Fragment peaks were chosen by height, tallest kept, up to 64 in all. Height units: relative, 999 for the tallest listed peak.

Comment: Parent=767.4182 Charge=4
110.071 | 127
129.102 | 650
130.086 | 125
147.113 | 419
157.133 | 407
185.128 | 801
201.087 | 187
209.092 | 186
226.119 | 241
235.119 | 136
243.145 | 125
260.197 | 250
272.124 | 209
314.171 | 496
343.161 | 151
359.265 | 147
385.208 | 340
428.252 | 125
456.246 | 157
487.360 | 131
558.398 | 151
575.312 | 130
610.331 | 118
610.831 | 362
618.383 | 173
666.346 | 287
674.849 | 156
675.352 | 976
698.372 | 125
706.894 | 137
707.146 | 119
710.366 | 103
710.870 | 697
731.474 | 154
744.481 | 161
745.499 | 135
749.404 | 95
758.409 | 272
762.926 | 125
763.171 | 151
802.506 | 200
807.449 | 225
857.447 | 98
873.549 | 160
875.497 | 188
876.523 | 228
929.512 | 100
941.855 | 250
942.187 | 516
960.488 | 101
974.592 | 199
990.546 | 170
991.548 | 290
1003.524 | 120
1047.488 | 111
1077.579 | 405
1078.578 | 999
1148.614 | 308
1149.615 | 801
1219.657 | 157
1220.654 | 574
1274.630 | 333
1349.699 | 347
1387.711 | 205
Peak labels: [(147.11, "y1"), (618.38, "y6"), (731.47, "y7"), (802.51, "y8"), (873.55, "y9"), (974.59, "y10"), (942.19, "y28³⁺"), (706.89, "y28⁴⁺"), (243.15, "b2"), (698.37, "b20³⁺"), (129.10, "y1-H2O"), (130.09, "y1-NH3"), (226.12, "b2-NH3"), (762.93, "precursor-H2O⁴⁺"), (763.17, "precursor-NH3⁴⁺"), (110.07, "imm(H)"), (707.15, "y28⁴⁺ M+1")]
Best match: NKPHVN(+0.98)VGTIGHVDHGKTSLTAAITSVLAK
Probability correct: 25%
Competing matches: NKPHVNVGTIGHVDHGKTSLTAAITSVLAK with an M+1 precursor (15%)
Either deamidation, or the instrument picked a heavier isotope.
Observed mass: 3065.644 Da

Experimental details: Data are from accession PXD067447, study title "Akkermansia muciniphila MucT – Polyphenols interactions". The sample derives from Akkermansia muciniphila ATCC BAA-835. Protease: trypsin. Run on Orbitrap Exploris 480, fragmented with HCD.